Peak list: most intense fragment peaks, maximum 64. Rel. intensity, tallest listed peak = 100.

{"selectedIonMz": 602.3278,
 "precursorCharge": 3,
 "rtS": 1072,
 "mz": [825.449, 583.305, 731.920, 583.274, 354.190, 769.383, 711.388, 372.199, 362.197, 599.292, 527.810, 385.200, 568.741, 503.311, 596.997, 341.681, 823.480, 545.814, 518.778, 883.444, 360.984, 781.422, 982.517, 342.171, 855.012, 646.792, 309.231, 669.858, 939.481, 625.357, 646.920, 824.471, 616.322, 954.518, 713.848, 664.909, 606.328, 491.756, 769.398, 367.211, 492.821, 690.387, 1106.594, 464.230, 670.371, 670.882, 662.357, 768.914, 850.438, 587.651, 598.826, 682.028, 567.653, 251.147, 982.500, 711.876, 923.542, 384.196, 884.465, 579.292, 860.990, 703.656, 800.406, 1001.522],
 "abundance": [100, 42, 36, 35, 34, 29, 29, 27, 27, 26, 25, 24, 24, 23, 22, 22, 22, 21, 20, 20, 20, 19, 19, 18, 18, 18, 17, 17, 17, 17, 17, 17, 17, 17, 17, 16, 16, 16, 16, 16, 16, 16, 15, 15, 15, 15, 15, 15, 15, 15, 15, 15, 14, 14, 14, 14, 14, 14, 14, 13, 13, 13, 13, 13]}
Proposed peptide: RGASPNVSNVKVETPLH
Assignment confidence: confident, 99%
PTMs: none | Formula: C77H129N25O25 | Precursor error: +1.3 ppm | Backbone bonds with an ion: 9 of 16 | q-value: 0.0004 | Neutral mass: 1803.962 Da
Fragment assignments:
m/z 341.681: b7++
m/z 354.190: b4-H2O+
m/z 372.199: b4+
m/z 385.200: b8++
m/z 491.756: b10++
m/z 583.305: b6+
m/z 669.858: b13++
m/z 711.388: b14-H2O++
m/z 711.876: b14-NH3++
m/z 768.914: b15++
m/z 769.398: b8+
m/z 823.480: y7+
m/z 825.449: b16++
m/z 883.444: b9+
m/z 982.500: b10+
m/z 1106.594: y10-NH3+

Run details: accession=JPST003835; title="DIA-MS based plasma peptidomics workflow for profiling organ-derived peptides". Sample origin: Mus musculus. Sample details: material: liver; extract: endogenous peptide extract. Enzyme: none (no digestion step). The instrument used was timsTOF HT.